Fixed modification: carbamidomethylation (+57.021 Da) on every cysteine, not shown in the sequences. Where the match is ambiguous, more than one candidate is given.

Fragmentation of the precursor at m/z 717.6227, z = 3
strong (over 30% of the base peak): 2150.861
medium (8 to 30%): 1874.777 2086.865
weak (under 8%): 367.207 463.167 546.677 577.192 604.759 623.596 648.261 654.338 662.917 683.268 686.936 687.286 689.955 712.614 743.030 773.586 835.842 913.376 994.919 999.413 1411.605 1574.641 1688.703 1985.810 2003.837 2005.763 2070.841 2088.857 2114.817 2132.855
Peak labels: y12 = 1411.61, y13 = 1574.64, y14 = 1688.70, y15 = 1874.78, y16 = 2003.84, b3 = 463.17, y14-18^2+ = 835.84, y16-18 = 1985.81, parent = 2150.86
Peptide call: M(ox)EWNYDAQVNAQQWADK plus a calcium ion in place of two protons (+37.947 Da), site not determined (confidence 0.35)
Neutral mass: 2149.846 Da

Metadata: The specimen is from Mus musculus. Conditions of this sample: material: sperm from caudal epididymis; time: 8 weeks old; multiplexed genotypes: Tmem232 knockout and wild type. For digestion, trypsin was used. Measurements were performed with timsTOF Pro as the instrument. Processing: isotope clusters collapsed and converted to charge 1; other peaks left as measured.